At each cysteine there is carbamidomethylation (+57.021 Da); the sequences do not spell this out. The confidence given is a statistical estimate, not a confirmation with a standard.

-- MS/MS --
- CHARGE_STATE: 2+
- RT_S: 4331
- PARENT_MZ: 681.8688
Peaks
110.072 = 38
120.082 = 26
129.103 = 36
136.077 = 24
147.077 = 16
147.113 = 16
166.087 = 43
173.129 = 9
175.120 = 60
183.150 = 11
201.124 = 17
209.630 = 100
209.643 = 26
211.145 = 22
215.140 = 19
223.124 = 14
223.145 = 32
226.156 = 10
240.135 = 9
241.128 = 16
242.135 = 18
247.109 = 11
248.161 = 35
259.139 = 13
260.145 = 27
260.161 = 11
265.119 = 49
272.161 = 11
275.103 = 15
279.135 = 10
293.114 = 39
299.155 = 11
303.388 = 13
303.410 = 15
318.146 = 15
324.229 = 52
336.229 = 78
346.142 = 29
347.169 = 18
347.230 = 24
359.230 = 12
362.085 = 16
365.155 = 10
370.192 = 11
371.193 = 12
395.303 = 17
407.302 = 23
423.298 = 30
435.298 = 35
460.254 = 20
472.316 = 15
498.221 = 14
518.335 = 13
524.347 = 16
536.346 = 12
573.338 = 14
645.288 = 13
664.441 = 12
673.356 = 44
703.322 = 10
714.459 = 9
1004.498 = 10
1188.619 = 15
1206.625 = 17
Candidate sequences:
1. RNYTNVANALAR, probability 0.90
Modified residues: none; Error: +4.9 ppm; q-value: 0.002
Marked peaks:
* 136.077 = imm. Y
* 175.120 = y1
* 673.356 = parent-NH3(2+)
* 1004.498 = b9
* 1188.619 = b11
* 1206.625 = y11

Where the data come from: The biological source of the sample is Drosophila melanogaster. Digestion protease: trypsin. Dissociation method: HCD.